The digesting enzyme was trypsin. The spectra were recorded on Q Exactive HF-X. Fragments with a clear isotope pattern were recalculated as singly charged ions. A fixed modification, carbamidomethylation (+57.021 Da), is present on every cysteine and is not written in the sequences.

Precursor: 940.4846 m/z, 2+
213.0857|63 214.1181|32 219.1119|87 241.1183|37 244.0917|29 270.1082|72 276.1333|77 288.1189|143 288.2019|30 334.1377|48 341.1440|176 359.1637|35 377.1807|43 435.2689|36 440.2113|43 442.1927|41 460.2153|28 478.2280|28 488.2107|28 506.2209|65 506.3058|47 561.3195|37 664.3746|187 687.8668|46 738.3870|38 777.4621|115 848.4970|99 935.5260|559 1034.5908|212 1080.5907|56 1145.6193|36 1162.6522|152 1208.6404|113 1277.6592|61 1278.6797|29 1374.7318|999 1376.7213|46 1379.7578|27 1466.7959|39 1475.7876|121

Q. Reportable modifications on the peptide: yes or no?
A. No, there is none to report.

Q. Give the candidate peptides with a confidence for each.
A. AFGETPDQVSALGTAFIR (0.99)

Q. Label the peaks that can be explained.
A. 288.2019 [y2]; 435.2689 [y3]; 506.3058 [y4]; 664.3746 [y6]; 777.4621 [y7]; 848.4970 [y8]; 935.5260 [y9]; 1034.5908 [y10]; 1162.6522 [y11]; 1374.7318 [y13]; 687.8668 [y13²⁺]; 1475.7876 [y14]; 738.3870 [y14²⁺]; 219.1119 [b2]; 276.1333 [b3]; 506.2209 [b5]; 1145.6193 [y11-NH3]; 488.2107 [b5-H2O]; 478.2280 [a5]; 213.0857 [PD internal]; 244.0917 [DQ internal]; 270.1082 [GET-H2O internal]; 288.1189 [GET internal]; 334.1377 [FGE internal]; 341.1440 [PDQ internal]; 377.1807 [GTAF internal]; 440.2113 [PDQV internal]; 442.1927 [TPDQ internal]

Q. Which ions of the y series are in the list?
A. y2, y3, y4, y6, y7, y8, y9, y10, y11, y13 and y14.

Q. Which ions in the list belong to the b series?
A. b2, b3 and b5.

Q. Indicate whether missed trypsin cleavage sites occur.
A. Missed cleavages: none.

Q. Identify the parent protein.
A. Glycosyl hydrolase family 3 (SYNPCC7002_A0075, A0ACD6B8F2, Picosynechococcus sp.), residues 163 to 180.